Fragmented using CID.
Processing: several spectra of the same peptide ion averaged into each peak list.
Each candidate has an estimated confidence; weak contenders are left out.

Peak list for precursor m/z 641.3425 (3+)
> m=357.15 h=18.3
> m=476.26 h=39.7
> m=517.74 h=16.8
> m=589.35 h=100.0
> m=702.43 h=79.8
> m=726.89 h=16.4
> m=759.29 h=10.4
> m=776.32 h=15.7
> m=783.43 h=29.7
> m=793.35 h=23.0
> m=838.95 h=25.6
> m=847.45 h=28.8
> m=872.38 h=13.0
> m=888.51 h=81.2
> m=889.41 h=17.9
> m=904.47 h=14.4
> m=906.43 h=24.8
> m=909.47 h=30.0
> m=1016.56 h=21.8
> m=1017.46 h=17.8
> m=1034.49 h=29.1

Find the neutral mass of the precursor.
That works out to 1921.006 Da: (m/z − 1.00728) × 3.

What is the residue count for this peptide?
Number of residues: 16.

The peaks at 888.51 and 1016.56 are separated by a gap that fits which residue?
The residue mass of glutamine (Q) is 128.06, which matches the gap of 128.05.

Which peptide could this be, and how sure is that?
NNQLDHALQWLLSLEK
Confidence: high, 99%

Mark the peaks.
b3 = 357.15 | y4 = 476.26 | b9++ = 517.74 | y5 = 589.35 | y6 = 702.43 | y12++ = 726.89 | b7-NH3 = 776.32 | y13++ = 783.43 | b7 = 793.35 | y14-NH3++ = 838.95 | y14++ = 847.45 | y7 = 888.51 | b8-NH3 = 889.41 | y15++ = 904.47 | b8 = 906.43 | y8 = 1016.56 | b9-NH3 = 1017.46 | b9 = 1034.49

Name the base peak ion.
m/z 589.35 is y5: the last 5 residues (LSLEK), charge 1+.